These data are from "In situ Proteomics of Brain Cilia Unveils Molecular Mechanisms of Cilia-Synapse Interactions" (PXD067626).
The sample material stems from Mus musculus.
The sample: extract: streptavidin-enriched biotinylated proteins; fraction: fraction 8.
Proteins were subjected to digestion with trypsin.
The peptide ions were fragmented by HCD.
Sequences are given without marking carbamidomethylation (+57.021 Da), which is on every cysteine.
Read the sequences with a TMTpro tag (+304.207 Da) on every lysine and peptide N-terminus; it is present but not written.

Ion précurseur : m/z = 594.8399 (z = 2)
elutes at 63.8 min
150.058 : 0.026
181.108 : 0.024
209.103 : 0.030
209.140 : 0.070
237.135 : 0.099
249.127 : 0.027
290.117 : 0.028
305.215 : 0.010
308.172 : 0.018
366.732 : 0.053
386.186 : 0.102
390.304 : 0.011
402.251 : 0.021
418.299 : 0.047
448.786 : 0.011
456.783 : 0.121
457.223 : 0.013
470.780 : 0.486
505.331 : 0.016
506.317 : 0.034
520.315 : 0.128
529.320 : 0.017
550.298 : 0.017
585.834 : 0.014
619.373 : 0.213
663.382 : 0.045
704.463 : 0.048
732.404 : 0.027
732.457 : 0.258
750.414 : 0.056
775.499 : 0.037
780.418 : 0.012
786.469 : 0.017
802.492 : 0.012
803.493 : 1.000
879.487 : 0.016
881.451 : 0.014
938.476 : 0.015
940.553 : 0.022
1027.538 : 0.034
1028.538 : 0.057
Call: LSNLAHVM
Confidence: 0.99
Mods: only the fixed ones | Precursor error: -0.4 ppm | Termini: one end was not made by the enzyme
Peak assignments: 150.06 is y1, 181.11 is internal-AH-CO, 209.10 is internal-AH, 209.14 is internal-HV-CO, 237.14 is internal-HV, 249.13 is y2, 305.22 is whole tag, 308.17 is internal-AHV, 386.19 is y3, 390.30 is a1, 418.30 is b1, 457.22 is y4, 470.78 is b6++, 505.33 is b2, 520.32 is b7++, 585.83 is precursor-H2O++, 619.37 is b3, 704.46 is a4, 732.46 is b4, 775.50 is a5, 786.47 is b5-NH3, 803.49 is b5, 940.55 is b6